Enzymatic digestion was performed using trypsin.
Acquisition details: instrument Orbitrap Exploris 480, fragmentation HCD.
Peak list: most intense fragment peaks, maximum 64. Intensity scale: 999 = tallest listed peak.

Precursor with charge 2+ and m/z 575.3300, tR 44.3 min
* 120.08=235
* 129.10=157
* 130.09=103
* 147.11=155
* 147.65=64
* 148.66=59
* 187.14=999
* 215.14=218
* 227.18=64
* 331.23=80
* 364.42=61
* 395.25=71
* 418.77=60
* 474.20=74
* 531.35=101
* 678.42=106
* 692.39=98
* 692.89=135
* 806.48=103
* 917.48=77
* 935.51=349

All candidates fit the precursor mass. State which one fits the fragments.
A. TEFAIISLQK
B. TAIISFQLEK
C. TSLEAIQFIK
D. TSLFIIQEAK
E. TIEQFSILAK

Option E, TIEQFSILAK. How many b and y ions does each candidate match? 1 for A, 1 for B, 1 for C, 1 for D and 7 for E.

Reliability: high
Marked peaks:
147.11: y(1)
331.23: y(3)
531.35: y(5)
678.42: y(6)
806.48: y(7)
935.51: y(8)
215.14: b(2)
129.10: y(1)-H2O
130.09: y(1)-NH3
187.14: a(2)
120.08: imm. F